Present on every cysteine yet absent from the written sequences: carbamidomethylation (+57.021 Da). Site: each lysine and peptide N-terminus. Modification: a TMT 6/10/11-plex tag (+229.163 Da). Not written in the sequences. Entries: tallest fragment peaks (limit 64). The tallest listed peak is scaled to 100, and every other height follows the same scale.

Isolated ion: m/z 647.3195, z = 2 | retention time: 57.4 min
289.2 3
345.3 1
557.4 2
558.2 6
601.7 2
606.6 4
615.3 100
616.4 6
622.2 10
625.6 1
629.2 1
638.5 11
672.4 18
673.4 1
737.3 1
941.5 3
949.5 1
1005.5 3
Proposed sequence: DLVDM[Oxidation]GENR
ID confidence: very high, 99%
Modifications: oxidation on M5
Chemical formula: C49[13C]4H89N14[15N]O20S
Calculated monoisotopic mass: 1292.6234 Da
Mass error: +0.8 ppm
Explained intensity: 30%
Cleavages seen: 4 of 8
From protein: Cobalamin synthesis protein P47K (PAPYR_6463, A0ABQ8UME8)
Residues: 981-989
Species: Paratrimastix pyriformis
Matched peaks: [(289.2, "y(2)"), (345.3, "b(1)"), (557.4, "b(3)"), (622.2, "y(5)"), (638.5, "p-H2O++"), (672.4, "b(4)"), (673.4, "b(4) M+1"), (737.3, "y(6)"), (949.5, "y(8)"), (1005.5, "b(7)")]

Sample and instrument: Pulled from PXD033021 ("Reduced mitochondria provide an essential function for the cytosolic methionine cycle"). Species of origin: Paratrimastix pyriformis. The sample: material: cells; tmt channels: differential centrifugation subcellular fractions (LOPIT). Enzyme used for proteolysis: trypsin. Run on Orbitrap Fusion, fragmented with CID. Expect fragment mass errors of up to 0.5 m/z.